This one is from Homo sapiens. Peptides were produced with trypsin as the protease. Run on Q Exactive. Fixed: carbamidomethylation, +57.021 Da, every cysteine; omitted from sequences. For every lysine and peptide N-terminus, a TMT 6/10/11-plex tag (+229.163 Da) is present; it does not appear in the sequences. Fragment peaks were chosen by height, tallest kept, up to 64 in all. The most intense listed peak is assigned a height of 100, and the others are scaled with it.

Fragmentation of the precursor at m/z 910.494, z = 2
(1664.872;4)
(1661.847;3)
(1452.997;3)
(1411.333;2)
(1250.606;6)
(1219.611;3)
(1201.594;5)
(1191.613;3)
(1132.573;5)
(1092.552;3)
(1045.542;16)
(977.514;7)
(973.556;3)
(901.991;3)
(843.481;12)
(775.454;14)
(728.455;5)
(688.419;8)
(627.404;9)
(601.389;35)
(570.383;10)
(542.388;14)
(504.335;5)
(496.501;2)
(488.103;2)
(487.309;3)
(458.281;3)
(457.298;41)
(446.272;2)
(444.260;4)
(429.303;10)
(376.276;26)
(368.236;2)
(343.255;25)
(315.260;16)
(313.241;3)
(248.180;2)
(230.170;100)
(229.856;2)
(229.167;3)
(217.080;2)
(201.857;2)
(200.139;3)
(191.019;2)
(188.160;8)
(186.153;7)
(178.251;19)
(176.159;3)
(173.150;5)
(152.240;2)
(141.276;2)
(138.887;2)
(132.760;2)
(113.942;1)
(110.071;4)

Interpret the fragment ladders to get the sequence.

The precursor at m/z 910.494 with charge 2+ has a neutral mass of 1818.973 Da.

In the y series, reading runs from the C-terminus and begins at water plus a proton (19.018):
y1 376.276: +357.258 = K(+229.16)
y2 504.335: +128.059 = Q
y3 601.389: +97.054 = P
y4 688.419: +87.030 = S
y5 775.454: +87.035 = S
y7 977.514: +202.060 = a gap that fits A + M, or D + S (order open)
y8 1092.552: +115.038 = D
y10 1250.606: +158.054 = a gap that fits A + S, or G + T (order open)
MH+ - last y ion: 569.37 = unidentified residues

The b series is read from the N-terminus and starts from a proton (1.007):
b1 343.255: +342.248 = L/I with the terminal +229.16
b2 457.298: +114.043 = N
b3 570.383: +113.085 = L/I
b4 627.404: +57.021 = G
b5 728.455: +101.051 = T
b6 843.481: +115.026 = D
b8 1045.542: +202.061 = a gap that fits A + M, or D + S (order open)
b9 1132.573: +87.031 = S
b10 1219.611: +87.038 = S
(MH+ - H2O) less the final b ion: 582.36 = unidentified residues

The steps fix LNLGTD<gap 202.061>SSPQK, where a mass stands for residues that they leave open. Leu and Ile weigh the same, so both are written L.

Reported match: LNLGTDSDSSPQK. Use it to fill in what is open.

SD accounts for the 202.061 gap (calc. 202.059).
The whole peptide comes to 1818.973 Da, against 1818.973 measured.

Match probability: 99%
Interpreted peaks:
ion	m/z
tag ion	230.170
a1	315.260
b1	343.255
y1	376.276
a2	429.303
b2	457.298
y2-NH3	487.309
y2	504.335
a3	542.388
b3	570.383
y3	601.389
b4	627.404
y4	688.419
b5	728.455
y5	775.454
b6	843.481
precursor-NH3²⁺	901.991
y7	977.514
b8	1045.542
y8	1092.552
b9	1132.573
a10	1191.613
b10-H2O	1201.594
b10	1219.611
y10	1250.606